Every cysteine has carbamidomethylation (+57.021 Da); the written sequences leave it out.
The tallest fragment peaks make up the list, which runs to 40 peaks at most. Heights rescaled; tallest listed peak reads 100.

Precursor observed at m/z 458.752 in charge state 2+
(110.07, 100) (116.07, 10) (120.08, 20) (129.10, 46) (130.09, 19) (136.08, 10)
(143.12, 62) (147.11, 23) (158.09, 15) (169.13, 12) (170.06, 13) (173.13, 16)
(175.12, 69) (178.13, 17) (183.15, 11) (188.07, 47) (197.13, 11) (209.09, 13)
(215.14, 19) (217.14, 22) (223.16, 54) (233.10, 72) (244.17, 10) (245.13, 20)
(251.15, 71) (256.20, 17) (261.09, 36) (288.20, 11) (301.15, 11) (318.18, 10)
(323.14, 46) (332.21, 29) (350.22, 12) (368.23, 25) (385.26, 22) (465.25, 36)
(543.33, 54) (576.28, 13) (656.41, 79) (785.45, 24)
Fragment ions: y1-NH3 at 158.09; y1 at 175.12; a2 at 233.10; b2 at 261.09; y2 at 288.20; y3-NH3 at 368.23; y3 at 385.26; y5 at 543.33; y6 at 656.41; y7 at 785.45
Suggested sequence: MELGTPLR (confidence 0.99)
Calculated mass: 915.4848 Da
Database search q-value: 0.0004
Organism: Mus musculus
Precursor neutral mass: 915.489 Da

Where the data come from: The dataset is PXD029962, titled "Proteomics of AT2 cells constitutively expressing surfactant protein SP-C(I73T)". Organism of origin: Mus musculus. Sample conditions: strain: C57BL/6J; material: isolated lung alveolar type 2 cells; genotype: Sftpc I73T knock-in with Emc3 deletion in AT2 cells (I73T/CreERT;Emc3 flox/flox). Proteins were digested with trypsin. Tandem mass spectra were obtained on Q Exactive HF by means of HCD fragmentation.